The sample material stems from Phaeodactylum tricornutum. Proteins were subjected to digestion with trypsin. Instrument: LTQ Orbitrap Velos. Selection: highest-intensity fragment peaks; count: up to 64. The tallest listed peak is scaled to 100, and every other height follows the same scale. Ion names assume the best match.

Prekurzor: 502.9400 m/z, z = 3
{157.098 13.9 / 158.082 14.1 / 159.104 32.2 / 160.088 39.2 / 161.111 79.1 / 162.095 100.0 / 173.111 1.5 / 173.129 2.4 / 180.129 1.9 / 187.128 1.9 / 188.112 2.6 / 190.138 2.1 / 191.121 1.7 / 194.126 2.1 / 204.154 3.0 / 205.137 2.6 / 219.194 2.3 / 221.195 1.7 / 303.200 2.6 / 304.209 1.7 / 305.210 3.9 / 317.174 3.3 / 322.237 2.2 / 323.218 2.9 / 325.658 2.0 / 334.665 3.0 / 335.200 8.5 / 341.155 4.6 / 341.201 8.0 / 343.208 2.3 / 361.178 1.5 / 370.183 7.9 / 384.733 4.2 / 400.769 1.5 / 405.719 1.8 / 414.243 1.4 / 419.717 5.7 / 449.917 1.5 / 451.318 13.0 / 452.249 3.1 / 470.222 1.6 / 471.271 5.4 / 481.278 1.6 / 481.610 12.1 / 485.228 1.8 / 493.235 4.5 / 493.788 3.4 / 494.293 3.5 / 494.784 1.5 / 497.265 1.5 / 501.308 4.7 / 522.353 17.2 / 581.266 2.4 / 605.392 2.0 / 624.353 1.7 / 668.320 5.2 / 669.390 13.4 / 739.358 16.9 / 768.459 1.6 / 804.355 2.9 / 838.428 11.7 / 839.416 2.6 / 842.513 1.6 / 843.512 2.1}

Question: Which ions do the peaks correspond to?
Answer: 451.318 (y1 +K[iTRAQ8plex]); 522.353 (y2 +A); 669.390 (y3 +M[Oxidation]); 335.200 (y3^2); 768.459 (y4 +V); 384.733 (y4^2); 452.249 (b1 +[iTRAQ8plex]-M[Oxidation]); 668.320 (b3 +SE); 739.358 (b4 +A); 838.428 (b5 +V); 605.392 (y3-64); 303.200 (y3-64^2); 481.610 (p-64^3); 497.265 (p-17^3); 305.210 (whole tag)

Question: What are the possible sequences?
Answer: [iTRAQ8plex]-M[Oxidation]SEAVM[Oxidation]AK[iTRAQ8plex]
P(correct): 0.99

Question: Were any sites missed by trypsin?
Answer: No missed sites.

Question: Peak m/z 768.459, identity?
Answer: The annotation at m/z 768.459 is y4, which stands for the last 4 residues (VMAK), charge 1+.

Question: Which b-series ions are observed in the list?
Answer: b1, b3, b4 and b5.